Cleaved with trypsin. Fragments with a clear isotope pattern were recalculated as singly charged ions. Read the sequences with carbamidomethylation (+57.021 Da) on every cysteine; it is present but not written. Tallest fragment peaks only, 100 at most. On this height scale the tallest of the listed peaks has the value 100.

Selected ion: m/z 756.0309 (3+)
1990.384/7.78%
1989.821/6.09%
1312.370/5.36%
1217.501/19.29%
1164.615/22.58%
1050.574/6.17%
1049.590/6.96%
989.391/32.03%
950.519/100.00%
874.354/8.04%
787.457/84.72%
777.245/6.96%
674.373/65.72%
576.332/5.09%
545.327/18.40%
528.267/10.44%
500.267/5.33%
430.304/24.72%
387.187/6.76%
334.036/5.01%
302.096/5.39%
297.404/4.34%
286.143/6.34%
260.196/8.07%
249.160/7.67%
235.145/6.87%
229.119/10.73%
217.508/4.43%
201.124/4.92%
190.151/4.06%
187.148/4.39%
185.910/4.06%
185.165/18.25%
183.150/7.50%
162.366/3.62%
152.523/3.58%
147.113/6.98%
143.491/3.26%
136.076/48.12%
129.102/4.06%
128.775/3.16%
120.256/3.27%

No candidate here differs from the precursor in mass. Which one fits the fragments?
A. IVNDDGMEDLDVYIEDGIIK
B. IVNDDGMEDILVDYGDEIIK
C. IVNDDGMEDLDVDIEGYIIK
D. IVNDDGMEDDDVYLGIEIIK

Candidate A, IVNDDGMEDLDVYIEDGIIK. Matches among the b and y ions: 12 for A, 6 for B, 8 for C and 4 for D.

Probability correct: 99%
Peak annotations:
129.102  y1-H2O
136.076  imm. Y
147.113  y1
185.165  a2
201.124  int DL-CO
229.119  int DL
260.196  y2
302.096  int EDG
430.304  y4
545.327  y5
674.373  y6
787.457  y7
874.354  b8
950.519  y8
989.391  b9
1049.590  y9
1164.615  y10
1217.501  b11